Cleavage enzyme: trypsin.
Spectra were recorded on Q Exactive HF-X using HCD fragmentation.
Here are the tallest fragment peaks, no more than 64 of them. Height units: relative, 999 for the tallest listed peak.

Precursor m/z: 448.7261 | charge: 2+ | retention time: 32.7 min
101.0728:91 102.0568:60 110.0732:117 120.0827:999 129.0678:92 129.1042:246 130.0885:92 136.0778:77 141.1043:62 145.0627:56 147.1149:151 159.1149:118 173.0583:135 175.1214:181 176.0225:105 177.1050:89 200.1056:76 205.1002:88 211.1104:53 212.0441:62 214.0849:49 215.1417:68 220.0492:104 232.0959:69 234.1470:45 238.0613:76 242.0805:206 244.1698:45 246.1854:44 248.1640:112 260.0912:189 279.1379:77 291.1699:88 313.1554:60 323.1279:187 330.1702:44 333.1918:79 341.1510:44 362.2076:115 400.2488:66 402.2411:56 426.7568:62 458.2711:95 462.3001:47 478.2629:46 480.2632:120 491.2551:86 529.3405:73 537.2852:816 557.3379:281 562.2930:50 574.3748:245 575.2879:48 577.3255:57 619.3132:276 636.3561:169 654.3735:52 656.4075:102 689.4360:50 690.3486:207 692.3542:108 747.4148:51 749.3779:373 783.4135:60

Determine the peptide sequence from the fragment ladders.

The 2+ precursor ion, m/z 448.7261, has neutral mass 895.438 Da.

y ions, from the C-terminus, starting at water plus a proton (19.018):
y1 147.1149: +128.0971 = K
y2 248.1640: +101.0491 = T
y4 462.3001: +214.1361 = a gap that may be L/I + T (this step gives no order)
y5 577.3255: +115.0254 = D
y6 692.3542: +115.0287 = D
y7 749.3779: +57.0237 = G
Remaining mass between the last y ion and MH+: 147.07 = F

Reading, N- to C-terminus: FGDD<gap 214.1361>TK (unresolved stretches are given as masses).

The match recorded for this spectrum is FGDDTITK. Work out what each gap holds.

TI accounts for the 214.1361 gap (calc. 214.132).
Its calculated mass is 895.429 Da, and the precursor gives 895.438.

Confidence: 0.95
Peak assignments: 120.08 Imm-F; 129.10 y1-H2O; 130.09 y1-NH3; 147.11 y1; 177.11 a2; 205.10 b2; 248.16 y2; 330.17 internal-DTI; 462.30 y4; 577.33 y5; 692.35 y6; 749.38 y7
Apparently also in the isolation window: KTDLVVAGAEAGSK, charge 3, m/z 449.26; its peaks: 234.15 y2; 291.17 y3; 362.21 y4; 458.27 b4; 491.26 y5; 557.34 b5; 562.29 y6; 619.31 y7; 656.41 b6; 690.35 y8